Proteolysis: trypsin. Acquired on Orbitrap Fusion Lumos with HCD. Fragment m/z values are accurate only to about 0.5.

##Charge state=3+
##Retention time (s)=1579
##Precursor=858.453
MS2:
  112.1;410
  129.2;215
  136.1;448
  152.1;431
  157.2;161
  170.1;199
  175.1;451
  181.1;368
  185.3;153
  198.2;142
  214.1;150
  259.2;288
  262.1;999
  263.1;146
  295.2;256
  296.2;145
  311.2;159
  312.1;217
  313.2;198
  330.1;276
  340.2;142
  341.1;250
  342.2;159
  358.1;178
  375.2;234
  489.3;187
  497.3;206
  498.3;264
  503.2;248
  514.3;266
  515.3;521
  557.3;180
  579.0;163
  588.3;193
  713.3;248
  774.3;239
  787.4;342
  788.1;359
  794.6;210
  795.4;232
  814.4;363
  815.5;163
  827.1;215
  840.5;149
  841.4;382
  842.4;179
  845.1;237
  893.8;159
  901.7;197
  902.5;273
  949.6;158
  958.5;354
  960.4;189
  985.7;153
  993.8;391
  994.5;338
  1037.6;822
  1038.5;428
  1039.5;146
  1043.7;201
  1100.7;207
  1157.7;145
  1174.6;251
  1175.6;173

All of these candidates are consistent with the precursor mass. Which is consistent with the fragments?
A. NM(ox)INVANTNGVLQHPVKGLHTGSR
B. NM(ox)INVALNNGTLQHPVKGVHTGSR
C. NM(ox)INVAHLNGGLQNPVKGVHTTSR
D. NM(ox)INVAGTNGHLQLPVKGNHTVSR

Pick B, NM(ox)INVALNNGTLQHPVKGVHTGSR. Matched b and y ion counts: 8 for A, 14 for B, 9 for C and 10 for D.

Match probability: 98%
Assigned peaks: y1 at 175.1 | y5 at 557.3 | y7 at 713.3 | y8 at 841.4 | y10 at 1037.6 | y11 at 1174.6 | y15^2+ at 787.4 | y17^2+ at 901.7 | y18^2+ at 958.5 | y19^2+ at 993.8 | b3 at 375.2 | b4 at 489.3 | b5 at 588.3 | b3-NH3 at 358.1 | y2 or b2 at 262.1 | y8 13C at 842.4 | y10 13C at 1038.5 | y11 13C at 1175.6